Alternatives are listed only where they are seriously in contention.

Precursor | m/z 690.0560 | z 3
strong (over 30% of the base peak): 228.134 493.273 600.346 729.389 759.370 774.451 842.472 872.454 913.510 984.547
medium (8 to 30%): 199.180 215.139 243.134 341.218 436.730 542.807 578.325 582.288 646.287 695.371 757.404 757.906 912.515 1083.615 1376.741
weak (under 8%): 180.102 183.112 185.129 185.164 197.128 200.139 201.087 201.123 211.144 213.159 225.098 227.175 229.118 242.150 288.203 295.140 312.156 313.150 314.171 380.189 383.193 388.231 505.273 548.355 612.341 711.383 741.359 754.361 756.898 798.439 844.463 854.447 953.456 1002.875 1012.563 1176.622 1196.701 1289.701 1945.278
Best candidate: LM(ox)GADAALLIVAALEPSQLR, 99%
Chemical formula: C91H158N24O28S
Precursor error: +3.1 ppm
Bond coverage: 10 of 19
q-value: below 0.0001
Protein match: Indole-3-glycerol phosphate synthase (trpC, Q8KBW1)
Residues: 132-151
Protein's organism: Chlorobaculum tepidum
Measured neutral mass: 2067.146 Da
Fragment annotation: y5 at 600.346, b9 at 872.454, y9 at 984.547, b8 at 759.370, y6 at 729.389, y8 at 913.510, y7 at 842.472, y10 at 1083.615, b7 at 646.287, b7-CH4SO at 582.288, int. LE-CO at 215.139, b8-CH4SO at 695.371, int. LL-CO at 199.180, int. LE at 243.134, int. QL at 242.150, int. IV at 213.159, int. AL at 185.129, y11 at 1196.701, b8-H2O at 741.359, int. PSQ at 313.150, y2 at 288.203, int. LL at 227.175, b2-CH4SO at 197.128, int. IV-CO at 185.164, a9 at 844.463, b9-H2O at 854.447, int. PSQ-H2O at 295.140, y6-H2O at 711.383, int. ALE at 314.171

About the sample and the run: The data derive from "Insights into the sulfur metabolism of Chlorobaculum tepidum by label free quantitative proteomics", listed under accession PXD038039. The sample derives from Chlorobaculum tepidum TLS. Cleavage enzyme: trypsin. Acquired with HCD fragmentation.